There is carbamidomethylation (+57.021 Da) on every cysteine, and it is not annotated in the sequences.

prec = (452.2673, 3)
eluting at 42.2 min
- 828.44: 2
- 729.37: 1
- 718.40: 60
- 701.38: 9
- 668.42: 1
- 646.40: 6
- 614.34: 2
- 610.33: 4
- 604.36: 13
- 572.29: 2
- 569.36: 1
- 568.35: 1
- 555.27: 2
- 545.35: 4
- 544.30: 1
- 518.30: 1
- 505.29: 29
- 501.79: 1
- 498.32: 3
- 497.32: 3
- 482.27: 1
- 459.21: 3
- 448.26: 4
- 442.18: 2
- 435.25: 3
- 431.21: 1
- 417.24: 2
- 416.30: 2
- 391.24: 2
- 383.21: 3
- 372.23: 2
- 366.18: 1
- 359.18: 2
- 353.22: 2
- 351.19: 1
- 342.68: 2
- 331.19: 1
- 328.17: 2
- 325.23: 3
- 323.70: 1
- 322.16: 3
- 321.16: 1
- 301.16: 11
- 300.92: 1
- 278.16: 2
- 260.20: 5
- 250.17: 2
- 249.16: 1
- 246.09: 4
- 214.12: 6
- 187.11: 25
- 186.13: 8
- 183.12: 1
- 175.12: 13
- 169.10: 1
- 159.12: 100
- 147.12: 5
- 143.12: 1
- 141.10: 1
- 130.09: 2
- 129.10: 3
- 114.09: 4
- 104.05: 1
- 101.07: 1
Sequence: GLT[-18.0106]VEQVTELRK
Estimated confidence: speculative, 35%
Runners-up: none of these - fair, 65%
Precursor neutral mass: 1353.780 Da
Annotated peaks: y5 = 646.40, y1 = 147.12, y4 = 545.35, b6 = 610.33, y1-H2O = 129.10, a4 = 325.23, y3 = 416.30, y1-NH3 = 130.09, b4 = 353.22, y5²⁺ = 323.70, b5 = 482.27, immonium Q = 101.07, a2 = 143.12, y8²⁺ = 501.79

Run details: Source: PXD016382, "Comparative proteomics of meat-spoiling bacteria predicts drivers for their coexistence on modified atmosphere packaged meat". Digested with trypsin. The spectra come from Q Exactive HF-X, and fragmentation was by HCD.